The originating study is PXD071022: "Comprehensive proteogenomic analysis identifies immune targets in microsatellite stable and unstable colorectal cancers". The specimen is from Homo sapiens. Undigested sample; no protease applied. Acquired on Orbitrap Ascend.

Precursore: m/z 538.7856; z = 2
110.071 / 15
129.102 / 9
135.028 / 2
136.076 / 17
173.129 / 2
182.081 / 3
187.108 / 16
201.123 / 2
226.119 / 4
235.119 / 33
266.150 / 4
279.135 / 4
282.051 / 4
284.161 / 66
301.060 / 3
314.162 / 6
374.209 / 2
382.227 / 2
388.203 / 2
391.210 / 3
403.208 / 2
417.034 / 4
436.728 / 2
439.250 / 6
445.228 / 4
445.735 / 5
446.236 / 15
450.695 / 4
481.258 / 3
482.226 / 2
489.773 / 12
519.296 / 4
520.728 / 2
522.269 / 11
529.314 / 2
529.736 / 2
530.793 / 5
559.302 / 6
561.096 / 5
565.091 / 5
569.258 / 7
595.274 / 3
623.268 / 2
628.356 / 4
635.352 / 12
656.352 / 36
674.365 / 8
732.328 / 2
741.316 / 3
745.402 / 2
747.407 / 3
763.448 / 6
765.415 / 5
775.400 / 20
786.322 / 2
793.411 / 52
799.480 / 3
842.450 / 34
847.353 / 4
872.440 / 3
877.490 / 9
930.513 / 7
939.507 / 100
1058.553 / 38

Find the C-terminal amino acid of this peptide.
Alanine (A).

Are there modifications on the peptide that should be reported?
No modifications to list.

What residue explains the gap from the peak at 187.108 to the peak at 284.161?
The separation is 97.053, consistent with proline (P) at residue mass 97.053.

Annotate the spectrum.
110.071  H immonium
187.108  y_2+
226.119  int. APG
235.119  b_2+
266.150  y_3-H2O+
284.161  y_3+
314.162  b_3-H2O+
388.203  b_8-H2O++
391.210  int. PGVH
403.208  b_4+
436.728  b_9-H2O++
445.735  b_9++
519.296  int. PPAPGV
559.302  int. PAPGVH
628.356  a_7+
656.352  b_7+
674.365  y_7+
745.402  y_8+
765.415  a_8+
775.400  b_8-H2O+
793.411  b_8+
842.450  y_9+
939.507  y_10+

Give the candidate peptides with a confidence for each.
1) HPPAPGVHPPA (confidence 99%)

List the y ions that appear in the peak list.
y2, y3, y7, y8, y9 and y10.

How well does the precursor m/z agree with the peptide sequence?
With a calculated m/z of 538.7854, the error comes to +0.3 ppm.

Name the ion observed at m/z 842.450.
The peak at m/z 842.450 comes from y_9+, that is, the last 9 residues (PAPGVHPPA), charge 1+.